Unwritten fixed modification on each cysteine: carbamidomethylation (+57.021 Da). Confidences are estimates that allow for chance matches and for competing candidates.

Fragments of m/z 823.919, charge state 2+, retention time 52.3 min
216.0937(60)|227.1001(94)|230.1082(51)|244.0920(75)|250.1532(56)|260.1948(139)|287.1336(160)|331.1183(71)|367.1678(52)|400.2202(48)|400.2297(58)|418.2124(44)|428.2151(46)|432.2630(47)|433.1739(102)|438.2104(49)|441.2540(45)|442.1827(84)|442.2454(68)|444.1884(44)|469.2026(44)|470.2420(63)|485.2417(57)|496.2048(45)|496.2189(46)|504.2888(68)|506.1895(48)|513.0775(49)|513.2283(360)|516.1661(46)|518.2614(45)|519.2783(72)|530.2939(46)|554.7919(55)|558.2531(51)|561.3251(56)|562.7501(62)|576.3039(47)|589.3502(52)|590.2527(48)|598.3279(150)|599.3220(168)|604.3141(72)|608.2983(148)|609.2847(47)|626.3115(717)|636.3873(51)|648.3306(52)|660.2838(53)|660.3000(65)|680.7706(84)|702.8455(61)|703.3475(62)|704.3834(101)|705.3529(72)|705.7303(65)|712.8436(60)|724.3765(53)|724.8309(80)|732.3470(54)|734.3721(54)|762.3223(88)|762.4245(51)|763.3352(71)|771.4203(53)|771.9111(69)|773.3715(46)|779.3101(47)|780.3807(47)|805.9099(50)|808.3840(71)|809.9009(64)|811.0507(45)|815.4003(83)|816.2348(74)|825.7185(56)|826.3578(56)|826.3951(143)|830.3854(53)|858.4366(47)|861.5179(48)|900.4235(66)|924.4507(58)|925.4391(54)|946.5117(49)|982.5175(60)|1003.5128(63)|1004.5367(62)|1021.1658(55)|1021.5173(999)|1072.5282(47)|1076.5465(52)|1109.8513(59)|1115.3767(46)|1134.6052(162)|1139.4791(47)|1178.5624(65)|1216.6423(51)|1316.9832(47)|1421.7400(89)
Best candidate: PESQALPYGDISELK
Certainty: firm, 99%
Formula: C73H115N17O26 | Calculated mass: 1645.8199 Da | Share of listed intensity explained: 40% | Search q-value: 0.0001 | Source protein: N-acetylgalactosaminyltransferase 7 (GALNT7, Q86SF2)
Peaks accounted for: y9 at 1021.52, b6 at 626.31, b5 at 513.23, y10 at 1134.61, int(SQA) at 287.13, b6-H2O at 608.30, y2 at 260.19, y6 at 704.38, b2 at 227.10, precursor-NH3(2+) at 815.40, b7-H2O at 705.35, y9-H2O at 1003.51, y8 at 924.45, b9-H2O at 925.44, y5 at 589.35, int(SQAL) at 400.22, b6-NH3 at 609.28, b5-NH3 at 496.20

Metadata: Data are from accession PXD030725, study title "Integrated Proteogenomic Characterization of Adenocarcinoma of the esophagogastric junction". In terms of species, the sample is from Homo sapiens. The digesting enzyme was trypsin. Acquisition was done on autoflex.